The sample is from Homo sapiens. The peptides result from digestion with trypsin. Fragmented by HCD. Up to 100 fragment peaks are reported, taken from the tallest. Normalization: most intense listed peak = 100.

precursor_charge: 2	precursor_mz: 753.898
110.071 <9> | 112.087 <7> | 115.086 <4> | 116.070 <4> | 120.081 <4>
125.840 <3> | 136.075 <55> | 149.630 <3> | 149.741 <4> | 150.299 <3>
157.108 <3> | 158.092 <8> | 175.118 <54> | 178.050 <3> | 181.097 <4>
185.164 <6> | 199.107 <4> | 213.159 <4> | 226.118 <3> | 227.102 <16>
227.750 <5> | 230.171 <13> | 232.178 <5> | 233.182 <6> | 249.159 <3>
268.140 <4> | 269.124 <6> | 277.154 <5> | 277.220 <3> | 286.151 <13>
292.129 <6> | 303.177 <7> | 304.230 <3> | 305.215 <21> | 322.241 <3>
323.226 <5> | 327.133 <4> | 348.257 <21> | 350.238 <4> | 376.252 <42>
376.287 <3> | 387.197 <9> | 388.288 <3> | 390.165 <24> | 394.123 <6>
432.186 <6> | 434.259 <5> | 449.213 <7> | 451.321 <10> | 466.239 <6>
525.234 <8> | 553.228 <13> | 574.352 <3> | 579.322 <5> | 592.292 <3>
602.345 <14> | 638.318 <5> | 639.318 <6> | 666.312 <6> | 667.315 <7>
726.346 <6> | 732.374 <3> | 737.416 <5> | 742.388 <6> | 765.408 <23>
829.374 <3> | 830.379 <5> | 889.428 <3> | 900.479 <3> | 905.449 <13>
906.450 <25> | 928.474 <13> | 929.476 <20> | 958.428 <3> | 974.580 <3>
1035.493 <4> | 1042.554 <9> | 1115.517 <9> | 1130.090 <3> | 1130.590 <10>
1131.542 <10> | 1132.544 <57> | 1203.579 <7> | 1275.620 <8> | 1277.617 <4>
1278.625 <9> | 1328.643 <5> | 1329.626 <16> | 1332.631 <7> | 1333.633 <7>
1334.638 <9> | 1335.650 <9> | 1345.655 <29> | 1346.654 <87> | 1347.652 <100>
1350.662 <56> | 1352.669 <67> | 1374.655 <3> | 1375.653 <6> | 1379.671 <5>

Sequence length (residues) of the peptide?
Residues: 9.

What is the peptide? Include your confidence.
[TMTpro]-APEYYLYQR
Conf.: confident, 99%

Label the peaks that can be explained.
112.09 R-NH3 immonium | 136.08 Y immonium | 157.11 y1-H2O | 158.09 y1-NH3 | 175.12 y1 | 286.15 y2-NH3 | 303.18 y2 | 305.22 tag ion | 348.26 a1 | 376.25 b1 | 390.17 int(PEY) | 449.21 y3-NH3 | 466.24 y3 | 553.23 int(PEYY) | 574.35 a3 | 579.32 y4 | 602.35 b3 | 666.31 int(PEYYL) | 737.42 a4 | 742.39 y5 | 765.41 b4 | 829.37 int(PEYYLY) | 900.48 a5 | 905.45 y6 | 928.47 b5 | 1131.54 y8

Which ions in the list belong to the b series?
b1, b3, b4 and b5.